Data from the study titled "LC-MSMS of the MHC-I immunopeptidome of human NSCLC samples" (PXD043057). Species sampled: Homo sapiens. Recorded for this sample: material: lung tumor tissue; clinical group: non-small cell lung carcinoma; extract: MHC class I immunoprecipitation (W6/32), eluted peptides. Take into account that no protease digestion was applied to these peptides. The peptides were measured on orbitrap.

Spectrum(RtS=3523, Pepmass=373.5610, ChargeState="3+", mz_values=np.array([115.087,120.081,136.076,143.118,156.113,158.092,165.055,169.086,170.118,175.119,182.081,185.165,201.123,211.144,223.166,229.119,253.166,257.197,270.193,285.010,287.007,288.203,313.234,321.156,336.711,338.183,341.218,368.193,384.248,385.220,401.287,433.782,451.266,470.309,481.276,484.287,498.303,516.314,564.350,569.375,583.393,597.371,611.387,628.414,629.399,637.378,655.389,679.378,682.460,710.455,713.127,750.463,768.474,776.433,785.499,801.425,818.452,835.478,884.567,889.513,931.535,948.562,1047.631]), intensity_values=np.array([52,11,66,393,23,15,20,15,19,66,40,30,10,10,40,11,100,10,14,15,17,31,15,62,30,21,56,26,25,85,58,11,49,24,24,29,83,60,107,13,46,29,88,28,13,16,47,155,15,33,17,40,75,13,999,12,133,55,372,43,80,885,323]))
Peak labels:
182.081,y1 +Y
338.183,y2 +R
451.266,y3 +L
564.350,y4 +L
679.378,y5 +D
835.478,y6 +R
948.562,y7 +L
1047.631,y8 +V
321.156,y2-NH3
818.452,y6-NH3
931.535,y7-NH3
143.118,a2
201.123,internal DL-CO
229.119,internal DL
270.193,internal LR
385.220,internal LRD
484.287,internal VLRD
498.303,internal LRDL
136.076,Y immonium
Likeliest peptide: AVLRDLLRY
Confidence: 0.99
Elemental formula: C51H87N15O13
Matched intensity: 49%
Bonds covered: 8 of 8
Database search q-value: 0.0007